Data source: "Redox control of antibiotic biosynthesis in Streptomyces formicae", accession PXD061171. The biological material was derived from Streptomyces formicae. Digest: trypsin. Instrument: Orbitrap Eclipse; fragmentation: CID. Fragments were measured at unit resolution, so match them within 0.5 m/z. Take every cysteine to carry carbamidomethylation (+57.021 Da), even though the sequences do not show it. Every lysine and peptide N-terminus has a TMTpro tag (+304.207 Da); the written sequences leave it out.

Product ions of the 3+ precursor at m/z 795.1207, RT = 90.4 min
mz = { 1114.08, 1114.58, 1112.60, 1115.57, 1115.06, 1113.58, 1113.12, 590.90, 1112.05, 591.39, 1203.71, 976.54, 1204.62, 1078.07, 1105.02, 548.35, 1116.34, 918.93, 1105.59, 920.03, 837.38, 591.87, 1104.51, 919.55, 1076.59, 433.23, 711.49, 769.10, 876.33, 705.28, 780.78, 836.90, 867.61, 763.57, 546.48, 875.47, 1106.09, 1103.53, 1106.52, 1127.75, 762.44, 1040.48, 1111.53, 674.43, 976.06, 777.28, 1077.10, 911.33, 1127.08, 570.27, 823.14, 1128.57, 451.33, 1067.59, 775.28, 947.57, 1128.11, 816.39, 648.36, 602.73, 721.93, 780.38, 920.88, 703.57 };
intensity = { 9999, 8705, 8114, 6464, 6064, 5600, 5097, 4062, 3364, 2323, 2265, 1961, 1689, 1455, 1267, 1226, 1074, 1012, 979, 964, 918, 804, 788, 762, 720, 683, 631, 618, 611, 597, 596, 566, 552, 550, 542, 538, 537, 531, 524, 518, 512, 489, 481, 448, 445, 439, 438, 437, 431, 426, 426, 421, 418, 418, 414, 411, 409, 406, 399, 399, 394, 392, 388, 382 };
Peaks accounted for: y1 +K 451.33, y2 +P 548.35, y3 +Y 711.49, y4 +R 867.61, y6 +AE 1067.59, y7++ +L 590.90, y8++ +D 648.36, y13++ 919.55, y14++ +L 976.54, b2 +QL 546.48, b4 +SE 762.44, b5 +I 875.47, b8 +VND 1203.71, b12++ 837.38, b13++ +Y 918.93, b8 13C 1204.62
Possible sequences:
#1 QLSEIVNDLAERYPK, strong, 90%
PTMs: only the fixed ones | Share of listed intensity explained: 19% | Cleavages seen: 11 of 14 | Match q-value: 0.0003 | Organism: Streptomyces formicae | Precursor neutral mass: 2382.340 Da | Residues whose order the peaks leave open: S3-E4, V6-N7, A10-E11